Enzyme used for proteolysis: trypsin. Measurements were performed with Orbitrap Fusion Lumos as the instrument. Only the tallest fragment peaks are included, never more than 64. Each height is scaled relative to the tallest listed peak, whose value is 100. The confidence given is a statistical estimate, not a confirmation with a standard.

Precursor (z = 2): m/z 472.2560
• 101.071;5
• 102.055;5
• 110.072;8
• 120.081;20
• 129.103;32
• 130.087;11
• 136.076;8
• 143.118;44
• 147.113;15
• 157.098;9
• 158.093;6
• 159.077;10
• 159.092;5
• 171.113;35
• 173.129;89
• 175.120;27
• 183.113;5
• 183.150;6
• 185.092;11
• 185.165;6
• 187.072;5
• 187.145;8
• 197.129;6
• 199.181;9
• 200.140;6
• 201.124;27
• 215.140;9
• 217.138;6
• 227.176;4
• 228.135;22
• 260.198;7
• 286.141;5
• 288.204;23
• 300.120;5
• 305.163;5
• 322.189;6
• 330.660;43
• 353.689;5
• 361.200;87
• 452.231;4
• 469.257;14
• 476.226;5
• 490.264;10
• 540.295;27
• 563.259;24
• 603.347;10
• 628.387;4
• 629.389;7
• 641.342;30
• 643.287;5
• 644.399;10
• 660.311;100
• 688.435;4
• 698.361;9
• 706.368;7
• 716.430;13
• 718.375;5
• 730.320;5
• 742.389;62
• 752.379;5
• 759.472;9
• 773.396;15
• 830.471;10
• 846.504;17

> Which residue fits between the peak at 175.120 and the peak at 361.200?
They sit 186.080 apart, and that matches tryptophan (W) (residue mass 186.079).

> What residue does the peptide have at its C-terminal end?
R = arginine.

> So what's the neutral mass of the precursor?
With 1.00728 as the proton mass, (m/z − 1.00728) × 2 = 942.497 Da.

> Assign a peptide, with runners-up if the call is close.
* GILPSN(+0.98)WR (prob. 0.99)

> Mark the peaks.
143.118 [a2], 158.093 [y1-NH3], 159.092 [imm(W)], 171.113 [b2], 175.120 [y1], 300.120 [internal PSN(+0.98)], 330.660 [y5^2], 361.200 [y2], 476.226 [y3], 563.259 [y4], 643.287 [y5-NH3], 660.311 [y5], 773.396 [y6]

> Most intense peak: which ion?
m/z 660.311 = y5; the last 5 residues (PSNWR), charge 1+.

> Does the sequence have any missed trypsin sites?
The peptide contains none.